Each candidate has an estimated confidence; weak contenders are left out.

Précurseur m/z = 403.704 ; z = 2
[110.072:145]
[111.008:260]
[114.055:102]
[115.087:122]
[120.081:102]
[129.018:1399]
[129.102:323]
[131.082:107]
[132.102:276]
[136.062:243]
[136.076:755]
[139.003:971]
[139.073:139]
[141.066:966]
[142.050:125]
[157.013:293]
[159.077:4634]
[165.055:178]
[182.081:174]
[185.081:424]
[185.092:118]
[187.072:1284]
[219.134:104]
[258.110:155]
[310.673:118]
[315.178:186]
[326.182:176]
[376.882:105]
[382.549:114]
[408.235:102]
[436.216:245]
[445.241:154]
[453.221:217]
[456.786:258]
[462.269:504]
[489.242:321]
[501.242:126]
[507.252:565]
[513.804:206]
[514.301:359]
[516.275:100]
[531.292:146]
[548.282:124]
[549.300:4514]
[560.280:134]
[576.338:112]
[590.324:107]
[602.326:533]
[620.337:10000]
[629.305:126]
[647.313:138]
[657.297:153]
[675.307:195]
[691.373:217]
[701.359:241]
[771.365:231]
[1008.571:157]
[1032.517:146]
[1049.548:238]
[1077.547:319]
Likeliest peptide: DAASRSSL
Assignment confidence: 99%
PTMs: none
Elemental formula: C31H55N11O14
Intensity explained: 67%
Protein: Rab11 family-interacting protein 5 (RAB11FIP5, Q9BXF6)
Location: 329-336
Measured neutral mass: 805.393 Da
Residues whose order the peaks leave open: none
What each peak is: y6 at 620.337 | a2 at 159.077 | y5 at 549.300 | b2 at 187.072 | y6-H2O at 602.326 | y4 at 462.269 | y1 at 132.102 | y7 at 691.373 | b7 at 675.307 | ASR internal at 315.178 | b3 at 258.110 | y4-NH3 at 445.241 | b7-H2O at 657.297 | y5-H2O at 531.292 | a7 at 647.313 | b5 at 501.242 | y6++ at 310.673 | y2 at 219.134

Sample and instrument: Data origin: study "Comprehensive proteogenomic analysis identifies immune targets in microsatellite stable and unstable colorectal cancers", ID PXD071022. This one is from Homo sapiens. Experimental condition: material: primary tumor tissue (colon); clinical group: colorectal adenocarcinoma; extract: HLA class I peptides (W6/32 immunoprecipitation). No digest: the peptides were measured without adding a protease. Acquisition instrument: Orbitrap Ascend.